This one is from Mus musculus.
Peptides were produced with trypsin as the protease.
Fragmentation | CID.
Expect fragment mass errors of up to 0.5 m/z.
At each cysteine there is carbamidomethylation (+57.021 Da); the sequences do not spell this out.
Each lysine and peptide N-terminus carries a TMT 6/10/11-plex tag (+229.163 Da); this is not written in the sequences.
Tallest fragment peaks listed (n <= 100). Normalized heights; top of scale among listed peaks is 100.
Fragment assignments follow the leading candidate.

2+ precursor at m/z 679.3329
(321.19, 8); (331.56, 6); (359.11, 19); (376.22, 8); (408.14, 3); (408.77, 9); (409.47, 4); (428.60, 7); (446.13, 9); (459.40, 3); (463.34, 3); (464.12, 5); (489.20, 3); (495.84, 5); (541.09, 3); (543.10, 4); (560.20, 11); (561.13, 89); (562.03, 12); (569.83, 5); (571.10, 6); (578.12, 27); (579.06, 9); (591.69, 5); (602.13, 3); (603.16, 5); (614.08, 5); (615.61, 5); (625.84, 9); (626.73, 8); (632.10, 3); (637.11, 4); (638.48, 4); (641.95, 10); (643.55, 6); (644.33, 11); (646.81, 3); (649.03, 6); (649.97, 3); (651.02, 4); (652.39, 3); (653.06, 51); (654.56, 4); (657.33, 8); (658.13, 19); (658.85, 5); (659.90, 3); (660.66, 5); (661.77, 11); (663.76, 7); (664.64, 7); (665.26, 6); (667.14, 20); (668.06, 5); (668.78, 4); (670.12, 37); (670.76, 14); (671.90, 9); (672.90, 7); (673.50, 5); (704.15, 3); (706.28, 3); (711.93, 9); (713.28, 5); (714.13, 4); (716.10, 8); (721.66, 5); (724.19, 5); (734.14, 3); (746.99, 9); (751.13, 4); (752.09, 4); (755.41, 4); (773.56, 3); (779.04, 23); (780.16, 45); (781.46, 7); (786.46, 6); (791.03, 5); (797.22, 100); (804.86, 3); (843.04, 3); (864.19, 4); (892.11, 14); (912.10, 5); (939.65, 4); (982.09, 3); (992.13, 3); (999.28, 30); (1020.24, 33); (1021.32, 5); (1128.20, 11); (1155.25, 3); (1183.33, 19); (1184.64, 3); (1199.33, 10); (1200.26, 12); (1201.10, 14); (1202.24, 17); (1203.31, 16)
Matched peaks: 359.11 b1+, 446.13 b2+, 543.10 b3-H2O+, 561.13 b3+, 562.03 b3+ isotope, 670.12 parent-H2O++, 779.04 b4+, 780.16 y5-NH3+, 797.22 y5+, 892.11 b5+, 999.28 y7+, 1020.24 b6+, 1021.32 b6+ isotope, 1183.33 b7+
Peptide candidates:
1) ESDW[Dioxidation]LQYR, 0.90
Elemental formula: C57[13C]4H89N14[15N]O20
Measured neutral mass: 1356.651 Da
Order not fixed by the main ion series: none